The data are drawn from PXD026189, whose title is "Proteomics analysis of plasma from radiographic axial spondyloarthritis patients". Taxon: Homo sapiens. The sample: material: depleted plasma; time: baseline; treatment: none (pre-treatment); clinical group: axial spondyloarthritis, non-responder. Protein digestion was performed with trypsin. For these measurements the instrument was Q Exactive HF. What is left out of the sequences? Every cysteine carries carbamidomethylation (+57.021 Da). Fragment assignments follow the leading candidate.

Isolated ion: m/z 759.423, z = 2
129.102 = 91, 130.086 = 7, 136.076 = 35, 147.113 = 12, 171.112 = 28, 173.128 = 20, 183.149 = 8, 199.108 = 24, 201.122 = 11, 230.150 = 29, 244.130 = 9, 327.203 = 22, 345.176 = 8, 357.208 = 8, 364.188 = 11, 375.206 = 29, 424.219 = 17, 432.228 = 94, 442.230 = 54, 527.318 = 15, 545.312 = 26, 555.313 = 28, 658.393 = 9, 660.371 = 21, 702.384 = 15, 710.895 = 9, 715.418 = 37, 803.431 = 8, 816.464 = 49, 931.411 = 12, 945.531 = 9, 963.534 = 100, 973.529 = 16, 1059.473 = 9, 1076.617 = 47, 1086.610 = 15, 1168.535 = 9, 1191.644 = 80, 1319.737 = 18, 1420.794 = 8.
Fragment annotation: 147.11 y1 +K, 375.21 y3 +PM, 432.23 y4 +G, 545.31 y5 +I, 658.39 y6 +L, 715.42 y7 +G, 816.46 y8 +T, 963.53 y9 +F, 1076.62 y10 +I, 1191.64 y11 +D, 1319.74 y12 +K, 660.37 y12 2+, 1420.79 y13 +T, 710.90 y13 2+, 199.11 b2 +PT, 327.20 b3 +K, 442.23 b4 +D, 555.31 b5 +I, 702.38 b6 +F, 803.43 b7 +T, 973.53 b9 +GL, 1086.61 b10 +I, 129.10 y1-H2O, 130.09 y1-NH3, 945.53 y9-H2O, 424.22 b4-H2O, 171.11 a2, 527.32 a5, 230.15 TK internal, 244.13 KD internal, 345.18 TKD internal
Suggested sequence: PTKDIFTGLIGPMK
Estimated probability: 99%
Monoisotopic mass: 1516.8323 Da
Bonds covered: 12 of 13
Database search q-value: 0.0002
Protein match: Ceruloplasmin (CP, P00450)
Taxon: Homo sapiens
Neutral mass: 1516.831 Da
Termini: one end was not made by the enzyme